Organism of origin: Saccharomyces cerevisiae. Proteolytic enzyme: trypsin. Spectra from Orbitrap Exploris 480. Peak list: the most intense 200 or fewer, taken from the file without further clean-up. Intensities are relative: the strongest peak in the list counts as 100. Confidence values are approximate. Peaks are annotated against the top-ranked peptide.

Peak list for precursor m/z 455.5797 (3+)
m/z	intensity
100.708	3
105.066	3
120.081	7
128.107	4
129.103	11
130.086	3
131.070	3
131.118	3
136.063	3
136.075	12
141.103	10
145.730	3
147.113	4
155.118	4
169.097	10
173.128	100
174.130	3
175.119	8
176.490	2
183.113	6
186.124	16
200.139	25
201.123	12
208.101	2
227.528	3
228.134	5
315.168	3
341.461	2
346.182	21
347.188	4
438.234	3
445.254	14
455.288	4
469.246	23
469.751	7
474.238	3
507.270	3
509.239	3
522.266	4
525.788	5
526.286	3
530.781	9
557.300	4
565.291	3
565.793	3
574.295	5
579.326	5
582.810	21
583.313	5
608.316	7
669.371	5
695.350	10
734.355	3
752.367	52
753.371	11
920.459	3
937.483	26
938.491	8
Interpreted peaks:
175.119 y1 +R
346.182 y3 +GN
445.254 y4 +V
608.316 y5 +Y
695.350 y6 +S
752.367 y7 +G
937.483 y8 +K(+57.02)
469.246 y8++
525.788 y9++ +I
582.810 y10++ +N
201.123 b2 +SI
315.168 b3 +N
734.355 y7-H2O
920.459 y8-NH3
574.295 y10-NH3++
183.113 b2-H2O
173.128 a2
200.139 int(IN-CO)
228.134 int(IN)
136.075 immonium Y
174.130 a2 13C
347.188 y3 13C
469.751 y8++ 13C
526.286 y9++ 13C
583.313 y10++ 13C
753.371 y7 13C
938.491 y8 13C
Putative IDs:
* SINIK(+57.02)GSYVGNR | 0.90
Chemical formula: C58H97N19O19
Share of listed intensity explained: 73%
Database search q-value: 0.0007
Organism: Saccharomyces cerevisiae
Order not shown by the fragments: S1-I2, G10-N11